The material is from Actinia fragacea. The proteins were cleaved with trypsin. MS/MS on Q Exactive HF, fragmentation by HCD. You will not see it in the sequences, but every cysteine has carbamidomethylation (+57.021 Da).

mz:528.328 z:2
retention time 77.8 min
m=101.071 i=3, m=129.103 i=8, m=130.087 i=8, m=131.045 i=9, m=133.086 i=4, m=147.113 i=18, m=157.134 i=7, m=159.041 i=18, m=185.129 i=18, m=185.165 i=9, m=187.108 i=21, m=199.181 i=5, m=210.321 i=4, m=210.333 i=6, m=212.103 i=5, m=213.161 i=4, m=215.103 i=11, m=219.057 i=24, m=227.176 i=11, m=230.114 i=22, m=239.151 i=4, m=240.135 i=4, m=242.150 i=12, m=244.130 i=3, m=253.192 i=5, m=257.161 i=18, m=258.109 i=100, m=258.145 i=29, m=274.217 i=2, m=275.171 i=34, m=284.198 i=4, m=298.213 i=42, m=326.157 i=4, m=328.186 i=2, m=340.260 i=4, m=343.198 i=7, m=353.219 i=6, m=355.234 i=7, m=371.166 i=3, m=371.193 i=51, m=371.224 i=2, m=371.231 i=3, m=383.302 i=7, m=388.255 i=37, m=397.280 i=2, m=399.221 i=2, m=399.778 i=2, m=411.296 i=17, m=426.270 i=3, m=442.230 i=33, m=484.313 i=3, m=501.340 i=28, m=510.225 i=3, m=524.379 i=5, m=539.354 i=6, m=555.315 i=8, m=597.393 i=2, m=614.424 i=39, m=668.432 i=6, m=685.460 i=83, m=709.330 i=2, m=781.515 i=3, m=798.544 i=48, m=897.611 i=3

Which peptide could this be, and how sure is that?
1. [Carbamyl]-DVLALLLQK (90%)

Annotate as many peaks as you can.
258.11 = b(2), 685.46 = y(6), 371.19 = b(3), 798.54 = y(7), 298.21 = internal LAL, 614.42 = y(5), 388.26 = y(3), 275.17 = y(2), 442.23 = b(4), 258.15 = y(2)-NH3, 501.34 = y(4), 230.11 = a(2), 185.13 = internal LA, 159.04 = b(1), 257.16 = y(2)-H2O, 147.11 = y(1), 411.30 = internal LALL, 242.15 = internal LQ, 227.18 = internal LL, 131.05 = a(1), 185.17 = internal VL-CO, 130.09 = y(1)-NH3, 555.32 = b(5), 129.10 = y(1)-H2O, 355.23 = internal LLQ, 157.13 = internal LA-CO, 343.20 = a(3), 668.43 = y(6)-NH3, 199.18 = internal LL-CO, 284.20 = internal VLA, 213.16 = internal VL, 340.26 = internal LLL, 897.61 = y(8), 101.07 = Q immonium, 781.52 = y(7)-NH3, 484.31 = y(4)-NH3, 371.23 = y(3)-NH3, 397.28 = internal VLAL, 399.78 = y(7)++, 597.39 = y(5)-NH3

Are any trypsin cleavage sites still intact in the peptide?
Missed sites: 0.

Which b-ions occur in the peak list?
b1, b2, b3, b4 and b5.

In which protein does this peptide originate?
Myotrophin-like (LOC116286781, A0A6P8GY91, Actinia tenebrosa), residues 49 to 57.

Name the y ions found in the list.
y1, y2, y3, y4, y5, y6, y7 and y8.